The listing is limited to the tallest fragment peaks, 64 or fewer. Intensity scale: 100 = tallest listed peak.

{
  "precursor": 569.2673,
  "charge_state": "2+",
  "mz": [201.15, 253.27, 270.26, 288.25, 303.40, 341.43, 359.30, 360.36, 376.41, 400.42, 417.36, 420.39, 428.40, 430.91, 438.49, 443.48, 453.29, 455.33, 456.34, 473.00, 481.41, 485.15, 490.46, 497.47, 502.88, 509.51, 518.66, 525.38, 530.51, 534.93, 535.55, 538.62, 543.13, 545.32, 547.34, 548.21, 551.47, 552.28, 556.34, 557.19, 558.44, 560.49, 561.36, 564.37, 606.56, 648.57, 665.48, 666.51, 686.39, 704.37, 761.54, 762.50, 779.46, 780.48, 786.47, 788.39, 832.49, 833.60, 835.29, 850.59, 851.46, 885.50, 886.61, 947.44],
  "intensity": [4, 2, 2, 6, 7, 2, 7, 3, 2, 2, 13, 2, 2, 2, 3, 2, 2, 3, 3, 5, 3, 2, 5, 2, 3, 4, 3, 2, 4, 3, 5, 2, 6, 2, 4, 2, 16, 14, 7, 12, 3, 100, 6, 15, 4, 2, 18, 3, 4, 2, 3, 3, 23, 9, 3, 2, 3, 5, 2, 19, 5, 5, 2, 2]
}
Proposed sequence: TGEANTFNGAR (confidence 0.99)
Modified residues: none | Chemical formula: C46H72N16O18 | Calculated mass: 1136.5210 Da | Bonds covered: 6 of 10 | Neutral mass: 1136.520 Da
Identified fragments: 303.40 is y3 +GAR; 417.36 is y4 +N; 564.37 is y5 +F; 665.48 is y6 +T; 779.46 is y7 +N; 850.59 is y8 +A; 288.25 is b3 +TGE; 359.30 is b4 +A; 547.34 is y5-NH3; 761.54 is y7-H2O; 832.49 is y8-H2O; 833.60 is y8-NH3; 270.26 is b3-H2O; 455.33 is b5-H2O; 556.34 is b6-H2O; 704.37 is b7-NH3; 560.49 is precursor-H2O++; 548.21 is y5-NH3 isotope; 666.51 is y6 isotope; 780.48 is y7 isotope; 851.46 is y8 isotope

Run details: Species listed for the study: Bathymodiolus thermophilus and Bathymodiolus azoricus. Sample conditions: material: gill tissue. Proteolysis was carried out with trypsin. Fragment tolerance: 0.5 m/z.